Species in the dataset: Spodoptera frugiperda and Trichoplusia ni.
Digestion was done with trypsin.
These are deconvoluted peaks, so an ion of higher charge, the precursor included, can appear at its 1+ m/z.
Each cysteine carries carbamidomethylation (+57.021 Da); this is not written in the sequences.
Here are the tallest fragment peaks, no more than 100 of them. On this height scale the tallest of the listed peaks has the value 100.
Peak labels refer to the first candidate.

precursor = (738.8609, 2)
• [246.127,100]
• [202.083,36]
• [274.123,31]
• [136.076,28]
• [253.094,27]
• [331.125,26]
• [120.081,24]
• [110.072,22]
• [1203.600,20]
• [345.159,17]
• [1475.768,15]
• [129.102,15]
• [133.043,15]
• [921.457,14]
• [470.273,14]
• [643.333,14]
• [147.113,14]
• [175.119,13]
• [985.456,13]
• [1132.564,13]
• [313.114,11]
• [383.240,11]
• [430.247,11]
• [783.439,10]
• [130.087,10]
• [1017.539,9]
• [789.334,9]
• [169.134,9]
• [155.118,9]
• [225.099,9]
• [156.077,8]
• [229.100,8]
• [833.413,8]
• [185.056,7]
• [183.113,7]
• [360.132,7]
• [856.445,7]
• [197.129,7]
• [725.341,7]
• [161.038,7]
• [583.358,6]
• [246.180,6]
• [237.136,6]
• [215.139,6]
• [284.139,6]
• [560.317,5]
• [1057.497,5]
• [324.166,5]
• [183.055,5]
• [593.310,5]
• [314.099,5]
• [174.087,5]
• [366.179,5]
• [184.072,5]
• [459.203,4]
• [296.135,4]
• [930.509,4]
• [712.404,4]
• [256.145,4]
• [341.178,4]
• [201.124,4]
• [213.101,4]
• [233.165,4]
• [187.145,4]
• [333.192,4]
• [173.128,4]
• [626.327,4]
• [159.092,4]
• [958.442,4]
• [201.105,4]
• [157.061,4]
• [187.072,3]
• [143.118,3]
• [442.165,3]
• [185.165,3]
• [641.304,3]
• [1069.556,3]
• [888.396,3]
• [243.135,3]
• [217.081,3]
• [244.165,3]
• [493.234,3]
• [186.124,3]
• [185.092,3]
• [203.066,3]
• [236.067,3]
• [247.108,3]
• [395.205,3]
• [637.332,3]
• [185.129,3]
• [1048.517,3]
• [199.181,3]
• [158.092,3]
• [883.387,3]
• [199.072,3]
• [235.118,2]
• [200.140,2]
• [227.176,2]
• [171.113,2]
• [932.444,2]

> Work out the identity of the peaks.
* 147.113 = y1 +K
* 246.180 = y2 +V
* 383.240 = y3 +H
* 470.273 = y4 +S
* 583.358 = y5 +I
* 712.404 = y6 +E
* 783.439 = y7 +A
* 930.509 = y8 +F
* 1017.539 = y9 +S
* 1132.564 = y10 +D
* 1203.600 = y11 +A
* 274.123 = b2 +CL
* 345.159 = b3 +A
* 129.102 = y1-18
* 130.087 = y1-17
* 133.043 = a1
* 246.127 = a2
* 324.166 = int. SHV
* 110.072 = imm(H)
* 120.081 = imm(F)

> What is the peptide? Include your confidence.
CLADSFAEISHVK
Reliability: 99%
Close rivals: none found

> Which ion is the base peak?
m/z 246.127: a2, the first 2 residues (CL), charge 1+, minus CO.

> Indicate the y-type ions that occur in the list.
y1, y2, y3, y4, y5, y6, y7, y8, y9, y10 and y11.

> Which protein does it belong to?
SFRICE_001005 (SFRICE_001005, A0A2H1W092, Spodoptera frugiperda), residues 921 to 933 (other genes whose proteins hold it: 1).

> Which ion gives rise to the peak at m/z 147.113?
m/z 147.113, ion y1, the last residue (K), charge 1+.